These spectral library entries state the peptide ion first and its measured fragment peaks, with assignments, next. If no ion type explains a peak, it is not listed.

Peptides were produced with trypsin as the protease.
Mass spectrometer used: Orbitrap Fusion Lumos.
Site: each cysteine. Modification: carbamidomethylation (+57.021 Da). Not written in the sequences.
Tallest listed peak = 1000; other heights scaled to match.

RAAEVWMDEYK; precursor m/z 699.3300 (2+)
	m/z = 102.055; height = 56; ion = E immonium
	m/z = 104.053; height = 36; ion = M immonium
	m/z = 129.102; height = 147; ion = y1-H2O
	m/z = 130.086; height = 118; ion = y1-NH3
	m/z = 136.076; height = 229; ion = Y immonium
	m/z = 147.113; height = 226; ion = y1
	m/z = 159.091; height = 49; ion = W immonium
	m/z = 245.076; height = 34; ion = internal DE
	m/z = 247.075; height = 27; ion = internal MD
	m/z = 292.165; height = 38; ion = y2-H2O
	m/z = 310.176; height = 316; ion = y2
	m/z = 357.191; height = 23; ion = b6++
	m/z = 376.116; height = 24; ion = internal MDE
	m/z = 411.197; height = 18; ion = b4-NH3
	m/z = 421.208; height = 100; ion = y3-H2O
	m/z = 428.224; height = 67; ion = b4
	m/z = 433.153; height = 30; ion = internal WMD
	m/z = 439.220; height = 46; ion = y3
	m/z = 499.297; height = 23; ion = a5
	m/z = 527.293; height = 174; ion = b5
	m/z = 554.245; height = 51; ion = y4
	m/z = 685.281; height = 25; ion = y5
	m/z = 696.345; height = 18; ion = b6-NH3
	m/z = 713.371; height = 235; ion = b6
	m/z = 816.416; height = 73; ion = a7
	m/z = 844.412; height = 112; ion = b7
	m/z = 871.366; height = 34; ion = y6
	m/z = 942.410; height = 74; ion = b8-NH3
	m/z = 959.439; height = 629; ion = b8
	m/z = 1060.486; height = 174; ion = a9
	m/z = 1071.453; height = 47; ion = b9-NH3
	m/z = 1088.481; height = 557; ion = b9
	m/z = 1223.549; height = 121; ion = y10-H2O
	m/z = 1251.542; height = 67; ion = b10
	m/z = 1397.646; height = 1000; ion = prec
Estimated confidence: confident, 99%

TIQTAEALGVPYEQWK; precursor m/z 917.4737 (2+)
	m/z = 101.071; height = 98; ion = Q immonium
	m/z = 129.101; height = 27; ion = y1-H2O
	m/z = 130.086; height = 28; ion = y1-NH3
	m/z = 147.112; height = 39; ion = y1
	m/z = 187.144; height = 254; ion = a2
	m/z = 201.086; height = 39; ion = internal AE
	m/z = 212.103; height = 109; ion = internal QT-H2O
	m/z = 215.138; height = 77; ion = b2
	m/z = 230.113; height = 75; ion = internal QT
	m/z = 233.127; height = 53; ion = internal PY-CO
	m/z = 240.098; height = 24; ion = internal EQ-H2O
	m/z = 242.150; height = 31; ion = internal IQ
	m/z = 258.107; height = 32; ion = internal EQ
	m/z = 261.123; height = 70; ion = internal PY
	m/z = 272.123; height = 32; ion = internal AEA
	m/z = 325.186; height = 39; ion = b3-H2O
	m/z = 333.192; height = 103; ion = y2
	m/z = 343.197; height = 91; ion = b3
	m/z = 373.172; height = 34; ion = internal TAEA
	m/z = 390.164; height = 133; ion = internal PYE
	m/z = 426.233; height = 52; ion = b4-H2O
	m/z = 430.193; height = 31; ion = internal QTAE
	m/z = 443.239; height = 72; ion = y3-H2O
	m/z = 444.226; height = 100; ion = y3-NH3
	m/z = 461.251; height = 82; ion = y3
	m/z = 497.271; height = 32; ion = b5-H2O
	m/z = 572.282; height = 34; ion = y4-H2O
	m/z = 590.295; height = 75; ion = y4
	m/z = 626.311; height = 52; ion = b6-H2O
	m/z = 697.351; height = 50; ion = b7-H2O
	m/z = 704.299; height = 99; ion = internal PYEQW
	m/z = 753.360; height = 52; ion = y5
	m/z = 832.400; height = 30; ion = y6-H2O
	m/z = 833.384; height = 63; ion = y6-NH3
	m/z = 850.407; height = 1000; ion = y6
	m/z = 949.476; height = 64; ion = y7
	m/z = 1006.494; height = 266; ion = y8
	m/z = 1119.586; height = 116; ion = y9
	m/z = 1190.611; height = 66; ion = y10
	m/z = 1319.653; height = 44; ion = y11
Estimated confidence: confident, 99%